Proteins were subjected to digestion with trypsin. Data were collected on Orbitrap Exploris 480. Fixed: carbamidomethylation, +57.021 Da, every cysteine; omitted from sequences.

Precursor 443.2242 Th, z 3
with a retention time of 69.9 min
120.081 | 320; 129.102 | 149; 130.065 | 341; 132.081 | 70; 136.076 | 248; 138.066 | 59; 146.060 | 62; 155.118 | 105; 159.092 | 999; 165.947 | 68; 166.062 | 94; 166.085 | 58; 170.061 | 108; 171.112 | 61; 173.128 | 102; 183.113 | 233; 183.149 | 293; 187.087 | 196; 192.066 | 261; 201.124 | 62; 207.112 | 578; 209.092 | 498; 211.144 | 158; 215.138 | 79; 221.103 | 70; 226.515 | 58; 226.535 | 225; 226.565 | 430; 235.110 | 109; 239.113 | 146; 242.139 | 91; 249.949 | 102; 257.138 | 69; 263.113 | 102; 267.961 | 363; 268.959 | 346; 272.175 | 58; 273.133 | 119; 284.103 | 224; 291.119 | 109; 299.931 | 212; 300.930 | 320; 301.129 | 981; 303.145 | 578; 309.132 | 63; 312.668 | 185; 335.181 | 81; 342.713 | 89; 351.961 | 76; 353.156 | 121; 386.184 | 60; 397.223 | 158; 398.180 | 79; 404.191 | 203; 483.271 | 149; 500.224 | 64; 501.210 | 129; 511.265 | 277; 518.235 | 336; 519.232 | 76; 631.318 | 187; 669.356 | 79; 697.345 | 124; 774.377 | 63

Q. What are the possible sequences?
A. YHPIWLNTHF - secure

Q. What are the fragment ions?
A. 166.085 is y1, 303.145 is y2, 404.191 is y3, 518.235 is y4, 631.318 is y5, 301.129 is b2, 398.180 is b3, 511.265 is b4, 697.345 is b5, 386.184 is y3-H2O, 500.224 is y4-H2O, 501.210 is y4-NH3, 273.133 is a2, 483.271 is a4, 353.156 is int. NTH, 397.223 is int. PIW, 120.081 is imm(F), 136.076 is imm(Y), 159.092 is imm(W)

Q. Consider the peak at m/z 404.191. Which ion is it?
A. Assignment for m/z 404.191: y3, i.e. the last 3 residues (THF), charge 1+.

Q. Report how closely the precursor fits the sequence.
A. Using the theoretical m/z of 443.2243, one obtains an error of -0.1 ppm.

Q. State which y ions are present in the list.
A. y1, y2, y3, y4 and y5.

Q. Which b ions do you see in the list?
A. b2, b3, b4 and b5.